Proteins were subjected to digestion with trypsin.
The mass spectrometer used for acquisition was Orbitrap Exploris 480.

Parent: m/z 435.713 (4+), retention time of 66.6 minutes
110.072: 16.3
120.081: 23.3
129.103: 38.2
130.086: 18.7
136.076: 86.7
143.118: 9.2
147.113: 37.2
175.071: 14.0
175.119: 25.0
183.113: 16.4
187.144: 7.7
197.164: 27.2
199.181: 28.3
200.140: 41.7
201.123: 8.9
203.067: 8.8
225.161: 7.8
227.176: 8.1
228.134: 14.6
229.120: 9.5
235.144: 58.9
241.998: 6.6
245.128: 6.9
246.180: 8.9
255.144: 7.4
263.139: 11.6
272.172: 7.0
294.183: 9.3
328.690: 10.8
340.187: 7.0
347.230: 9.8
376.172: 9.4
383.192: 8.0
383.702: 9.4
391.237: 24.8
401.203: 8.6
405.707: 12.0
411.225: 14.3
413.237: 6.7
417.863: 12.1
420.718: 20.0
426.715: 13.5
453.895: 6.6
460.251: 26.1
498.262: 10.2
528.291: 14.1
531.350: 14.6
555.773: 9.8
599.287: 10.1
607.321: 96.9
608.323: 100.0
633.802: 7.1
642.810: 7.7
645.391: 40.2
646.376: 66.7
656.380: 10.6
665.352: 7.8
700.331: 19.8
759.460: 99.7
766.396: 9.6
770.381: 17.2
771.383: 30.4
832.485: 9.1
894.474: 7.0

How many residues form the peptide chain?
It contains 15 residues.

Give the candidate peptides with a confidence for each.
NLIDSSDTQTHHPFK [secure, 99%]

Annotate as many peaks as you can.
147.113 is y1; 294.183 is y2; 391.237 is y3; 528.291 is y4; 665.352 is y5; 766.396 is y6; 383.702 is y6^2+; 894.474 is y7; 498.262 is y8^2+; 555.773 is y9^2+; 599.287 is y10^2+; 642.810 is y11^2+; 228.134 is b2; 129.103 is y1-18; 130.086 is y1-17; 633.802 is y11-18^2+; 200.140 is a2; 376.172 is THH internal; 110.072 is immonium H; 120.081 is immonium F

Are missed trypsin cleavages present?
The peptide contains none.

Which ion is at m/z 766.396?
m/z 766.396 = y6; the last 6 residues (THHPFK), charge 1+.

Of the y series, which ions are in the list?
y1, y2, y3, y4, y5, y6, y7, y8, y9, y10 and y11.

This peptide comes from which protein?
Mitochondrial RNA-splicing protein MRS3 (MRS3, P10566), residues 118 to 132.